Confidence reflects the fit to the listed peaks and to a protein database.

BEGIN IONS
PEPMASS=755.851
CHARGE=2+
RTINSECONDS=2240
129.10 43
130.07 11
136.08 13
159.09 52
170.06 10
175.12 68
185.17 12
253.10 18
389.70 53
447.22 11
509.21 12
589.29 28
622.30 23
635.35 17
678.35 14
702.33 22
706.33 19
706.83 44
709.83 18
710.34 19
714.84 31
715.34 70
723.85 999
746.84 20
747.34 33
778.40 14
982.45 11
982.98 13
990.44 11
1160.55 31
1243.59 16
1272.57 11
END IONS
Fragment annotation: 175.12 = y1 +R, 509.21 = y4 +SSC(+57.02), 622.30 = y5 +L, 778.40 = y6 +R, 389.70 = y6++, 447.22 = y7++ +D, 589.29 = y10++ +GLN, 990.44 = y8-NH3, 1160.55 = y10-NH3, 723.85 = prec-CH4SO++, 746.84 = prec-H2O++, 747.34 = prec-NH3++, 159.09 = Imm-W
Rank 1: WM(+15.99)GLNDRLSSC(+57.02)R (75%)
Measured neutral mass: 1509.687 Da

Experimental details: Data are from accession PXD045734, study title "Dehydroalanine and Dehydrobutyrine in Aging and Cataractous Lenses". Material from Homo sapiens was analysed. The study quantifies dehydroalanine and dehydrobutyrine modifications on human lens proteins as a function of donor age and age-related nuclear cataract. Lenses from donors of different age groups, with or without cataract, were dissected into regions and fractionated by solubility before label-free proteomics. Sample conditions: material: lens fiber cells; extract: urea-soluble fraction; lens region: inner nucleus. The protein sample was treated with trypsin for digestion. MS/MS on Q Exactive, fragmentation by HCD.